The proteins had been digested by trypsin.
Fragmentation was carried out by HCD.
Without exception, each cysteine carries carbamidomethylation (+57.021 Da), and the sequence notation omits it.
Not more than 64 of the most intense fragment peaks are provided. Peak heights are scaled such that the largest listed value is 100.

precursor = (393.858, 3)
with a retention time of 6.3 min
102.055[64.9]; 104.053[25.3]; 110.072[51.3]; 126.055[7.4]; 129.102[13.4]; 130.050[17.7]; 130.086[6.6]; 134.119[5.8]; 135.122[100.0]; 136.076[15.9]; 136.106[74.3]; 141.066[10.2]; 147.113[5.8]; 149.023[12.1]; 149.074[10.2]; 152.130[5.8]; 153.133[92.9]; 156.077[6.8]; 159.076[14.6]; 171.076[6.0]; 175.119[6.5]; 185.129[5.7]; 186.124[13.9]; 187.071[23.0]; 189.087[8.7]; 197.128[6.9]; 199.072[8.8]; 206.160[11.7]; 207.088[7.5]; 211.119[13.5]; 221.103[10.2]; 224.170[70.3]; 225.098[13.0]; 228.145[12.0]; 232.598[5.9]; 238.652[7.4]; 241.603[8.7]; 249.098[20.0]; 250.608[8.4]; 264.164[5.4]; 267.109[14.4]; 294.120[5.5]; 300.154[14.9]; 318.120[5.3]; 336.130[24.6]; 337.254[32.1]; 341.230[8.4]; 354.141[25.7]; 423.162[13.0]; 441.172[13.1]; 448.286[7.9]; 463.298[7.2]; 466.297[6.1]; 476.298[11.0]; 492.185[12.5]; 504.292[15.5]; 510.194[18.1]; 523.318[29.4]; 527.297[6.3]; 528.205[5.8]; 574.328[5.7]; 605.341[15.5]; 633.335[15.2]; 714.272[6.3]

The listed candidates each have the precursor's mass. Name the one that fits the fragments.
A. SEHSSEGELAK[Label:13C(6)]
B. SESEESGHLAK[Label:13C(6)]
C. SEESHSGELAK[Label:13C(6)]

Candidate A.

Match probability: 98%
Matched peaks: 102.055 imm. E, 110.072 imm. H, 135.122 y1-H2O, 136.106 y1-NH3, 153.133 y1, 159.076 internal EG-CO, 185.129 internal LA, 187.071 internal EG, 189.087 a2, 199.072 b2-H2O, 206.160 y2-H2O, 207.088 internal HS-H2O, 224.170 y2, 225.098 internal HS, 249.098 internal EH-H2O, 267.109 internal EH, 300.154 internal GEL, 336.130 b3-H2O, 337.254 y3, 354.141 b3, 423.162 b4-H2O, 441.172 b4, 448.286 y4-H2O, 466.297 y4, 510.194 b5-H2O, 523.318 y5, 528.205 b5, 714.272 b7